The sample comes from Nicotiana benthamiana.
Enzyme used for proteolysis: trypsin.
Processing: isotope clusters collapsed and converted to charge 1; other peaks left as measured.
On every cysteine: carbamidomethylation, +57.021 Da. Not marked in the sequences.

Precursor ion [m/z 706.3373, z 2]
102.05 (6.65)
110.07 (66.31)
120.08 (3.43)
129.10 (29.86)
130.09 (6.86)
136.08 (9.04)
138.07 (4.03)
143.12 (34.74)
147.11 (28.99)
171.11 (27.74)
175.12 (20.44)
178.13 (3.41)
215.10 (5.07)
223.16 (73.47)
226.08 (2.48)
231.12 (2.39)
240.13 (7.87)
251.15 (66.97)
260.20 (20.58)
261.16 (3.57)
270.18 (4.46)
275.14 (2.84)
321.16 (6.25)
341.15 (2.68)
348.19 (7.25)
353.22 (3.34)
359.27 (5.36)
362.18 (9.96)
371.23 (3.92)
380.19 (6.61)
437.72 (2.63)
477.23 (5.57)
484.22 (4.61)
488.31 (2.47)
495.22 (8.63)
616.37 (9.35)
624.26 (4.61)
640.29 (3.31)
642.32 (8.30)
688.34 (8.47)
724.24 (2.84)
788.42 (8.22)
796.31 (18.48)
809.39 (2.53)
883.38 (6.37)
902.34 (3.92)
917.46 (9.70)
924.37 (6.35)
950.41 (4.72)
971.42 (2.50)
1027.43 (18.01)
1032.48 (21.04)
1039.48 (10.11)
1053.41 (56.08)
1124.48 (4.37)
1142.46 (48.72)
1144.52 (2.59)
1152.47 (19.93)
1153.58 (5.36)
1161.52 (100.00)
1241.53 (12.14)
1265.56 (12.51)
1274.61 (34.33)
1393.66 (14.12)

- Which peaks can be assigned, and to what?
  m/z 147.11: y1
m/z 260.20: y2
m/z 359.27: y3
m/z 488.31: y4
m/z 616.37: y5
m/z 788.42: y7
m/z 917.46: y8
m/z 1032.48: y9
m/z 1161.52: y10
m/z 1274.61: y11
m/z 251.15: b2
m/z 380.19: b3
m/z 495.22: b4
m/z 624.26: b5
m/z 341.15: b6²⁺
m/z 796.31: b7
m/z 924.37: b8
m/z 1053.41: b9
m/z 1152.47: b10
m/z 1265.56: b11
m/z 129.10: y1-H2O
m/z 130.09: y1-NH3
m/z 362.18: b3-H2O
m/z 223.16: a2
m/z 1124.48: a10
m/z 102.05: Imm-E
m/z 110.07: Imm-H

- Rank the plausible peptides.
  HIEDEGDQEVLK
Confidence: confident

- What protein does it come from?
  Golgin candidate 4 (LOC104245224, A0A1U7YJV3, Nicotiana sylvestris), residues 440 to 451; number of other genes with the same peptide: 1.